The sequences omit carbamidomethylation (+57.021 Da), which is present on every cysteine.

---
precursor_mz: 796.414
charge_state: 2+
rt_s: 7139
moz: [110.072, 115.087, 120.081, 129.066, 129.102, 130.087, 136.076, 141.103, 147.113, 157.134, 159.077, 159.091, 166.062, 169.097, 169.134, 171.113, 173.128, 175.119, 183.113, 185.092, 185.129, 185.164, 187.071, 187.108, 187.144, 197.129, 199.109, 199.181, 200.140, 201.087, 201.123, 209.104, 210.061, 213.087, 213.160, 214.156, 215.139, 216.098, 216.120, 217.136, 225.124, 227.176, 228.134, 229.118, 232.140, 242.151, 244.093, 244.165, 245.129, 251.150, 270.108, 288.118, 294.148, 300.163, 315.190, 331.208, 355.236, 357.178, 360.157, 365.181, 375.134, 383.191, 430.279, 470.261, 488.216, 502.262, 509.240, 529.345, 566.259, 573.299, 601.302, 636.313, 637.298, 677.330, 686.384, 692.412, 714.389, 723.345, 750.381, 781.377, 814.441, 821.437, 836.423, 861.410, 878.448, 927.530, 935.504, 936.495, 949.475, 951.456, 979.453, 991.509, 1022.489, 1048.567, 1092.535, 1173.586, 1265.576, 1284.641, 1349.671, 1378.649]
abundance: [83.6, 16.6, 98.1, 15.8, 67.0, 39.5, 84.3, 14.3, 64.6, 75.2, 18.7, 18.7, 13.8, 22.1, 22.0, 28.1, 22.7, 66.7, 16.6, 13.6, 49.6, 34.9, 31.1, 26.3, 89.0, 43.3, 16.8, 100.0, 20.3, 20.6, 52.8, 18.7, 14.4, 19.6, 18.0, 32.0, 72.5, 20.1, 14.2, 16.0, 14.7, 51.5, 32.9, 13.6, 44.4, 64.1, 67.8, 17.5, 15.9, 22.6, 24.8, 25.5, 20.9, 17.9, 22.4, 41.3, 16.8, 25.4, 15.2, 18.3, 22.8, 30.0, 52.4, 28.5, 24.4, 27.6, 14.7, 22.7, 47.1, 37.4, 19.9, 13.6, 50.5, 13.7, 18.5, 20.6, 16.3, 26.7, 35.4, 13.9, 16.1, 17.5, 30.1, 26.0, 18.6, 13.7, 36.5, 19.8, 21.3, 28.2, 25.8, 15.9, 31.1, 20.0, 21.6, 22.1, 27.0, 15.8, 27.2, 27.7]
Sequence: LIQDMIQLAGSQM[Oxidation]K
Estimated confidence: 99%
Modifications: oxidation on M13; Formula: C67H118N18O22S2; Intensity explained: 24%; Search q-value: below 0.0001; Species: Caenorhabditis elegans; Measured neutral mass: 1590.813 Da; Residues the ladder does not order: S11-Q12
What each peak is: 129.102 (y1-18) | 130.087 (y1-17) | 147.113 (y1) | 199.181 (a2) | 227.176 (b2) | 294.148 (y2) | 355.236 (b3) | 470.261 (b4) | 502.262 (y5-64) | 509.240 (y4) | 566.259 (y5) | 573.299 (y6-64) | 601.302 (b5) | 637.298 (y6) | 686.384 (y7-64) | 714.389 (b6) | 750.381 (y7) | 814.441 (y8-64) | 861.410 (y8-17) | 878.448 (y8) | 927.530 (y9-64)

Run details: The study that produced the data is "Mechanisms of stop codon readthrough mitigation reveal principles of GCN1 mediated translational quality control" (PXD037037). Species in the dataset: Caenorhabditis elegans and Homo sapiens. Proteins were proteolysed with trypsin. The fragmentation method was HCD, and the measurements were made on Q Exactive HF.